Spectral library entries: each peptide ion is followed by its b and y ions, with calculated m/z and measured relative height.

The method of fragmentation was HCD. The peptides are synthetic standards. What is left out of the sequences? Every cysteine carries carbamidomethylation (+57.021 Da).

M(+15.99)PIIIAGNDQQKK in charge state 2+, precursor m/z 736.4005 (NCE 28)
147.113 8 y(1)
245.095 42 b(2)
275.208 11 y(2)
358.180 100 b(3)
403.266 5 y(3)
444.730 1 y(8)^2+
471.264 67 b(4)
501.272 6 y(9)^2+
531.325 14 y(4)
557.814 8 y(10)^2+
584.348 31 b(5)
614.356 28 y(11)^2+
646.352 5 y(5)
655.385 20 b(6)
662.883 19 y(12)^2+
712.406 3 b(7)
760.395 7 y(6)
817.416 54 y(7)
826.449 2 b(8)
888.453 82 y(8)
941.476 5 b(9)
1001.537 98 y(9)
1069.535 3 b(10)
1114.621 67 y(10)
1197.593 5 b(11)
1227.706 14 y(11)
1324.758 5 y(12)

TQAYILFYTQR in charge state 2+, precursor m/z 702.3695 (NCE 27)
175.119 5 y(1)
230.114 93 b(2)
301.151 66 b(3)
303.178 5 y(2)
404.225 15 y(3)
464.214 28 b(4)
567.289 30 y(4)
577.298 15 b(5)
690.382 5 b(6)
714.357 68 y(5)
827.441 100 y(6)
837.451 3 b(7)
940.525 64 y(7)
1103.588 53 y(8)
1174.625 97 y(9)

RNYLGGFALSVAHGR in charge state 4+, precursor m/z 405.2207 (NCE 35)
175.119 29 y(1)
185.103 3 y(3)^2+
220.622 6 y(4)^2+
232.140 12 y(2)
270.156 6 y(5)^2+
271.151 37 b(2)
302.664 1 b(5)^2+
313.672 19 y(6)^2+
369.199 20 y(3)
370.214 14 y(7)^2+
405.733 10 y(8)^2+
434.215 100 b(3)
440.236 49 y(4)
479.267 2 y(9)^2+
536.288 2 y(11)^2+
539.305 24 y(5)
547.299 8 b(4)
604.320 9 b(5)
626.337 78 y(6)
661.342 22 b(6)
739.421 20 y(7)
808.410 2 b(7)
810.458 10 y(8)

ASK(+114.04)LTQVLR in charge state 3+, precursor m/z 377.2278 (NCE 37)
159.076 8 b(2)
175.119 100 y(1)
288.203 63 y(2)
308.177 10 b(5)^2+
387.271 81 y(3)
401.214 16 b(3)
486.303 5 y(7)^2+
514.298 5 b(4)
515.330 48 y(4)
616.378 48 y(5)
729.462 33 y(6)